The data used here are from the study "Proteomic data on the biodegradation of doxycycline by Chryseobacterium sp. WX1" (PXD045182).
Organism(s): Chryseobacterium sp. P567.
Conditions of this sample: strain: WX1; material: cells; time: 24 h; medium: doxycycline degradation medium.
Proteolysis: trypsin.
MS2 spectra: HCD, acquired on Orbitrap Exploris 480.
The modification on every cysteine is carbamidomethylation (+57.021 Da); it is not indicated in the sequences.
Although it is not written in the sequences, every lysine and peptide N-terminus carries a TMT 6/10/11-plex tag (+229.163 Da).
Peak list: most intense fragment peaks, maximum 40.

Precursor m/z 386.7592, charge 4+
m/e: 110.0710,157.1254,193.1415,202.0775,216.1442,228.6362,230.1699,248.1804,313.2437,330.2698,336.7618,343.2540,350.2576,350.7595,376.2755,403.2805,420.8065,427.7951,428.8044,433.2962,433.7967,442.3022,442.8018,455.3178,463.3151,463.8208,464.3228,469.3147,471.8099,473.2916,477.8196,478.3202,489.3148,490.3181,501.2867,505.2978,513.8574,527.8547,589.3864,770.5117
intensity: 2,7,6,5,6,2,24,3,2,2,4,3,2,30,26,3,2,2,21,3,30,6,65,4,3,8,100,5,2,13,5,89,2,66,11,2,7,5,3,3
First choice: LKPSAVNK - 0.99
Molecular formula: C62[13C]12H129N14[15N]3O17; Theoretical neutral mass: 1543.0066 Da; Explained intensity: 62%; Bonds covered: 6 of 7; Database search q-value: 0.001; Observed mass: 1543.008 Da
Fragment ions: intact tag 230.1699 | b1 343.2540 | b2(2+) 350.7595 | y1 376.2755 | b4-18(2+) 433.7967 | b4(2+) 442.8018 | internal-KP 455.3178 | b5-18(2+) 469.3147 | y2-17 473.2916 | b5(2+) 478.3202 | y2 490.3181 | b6(2+) 527.8547 | y3 589.3864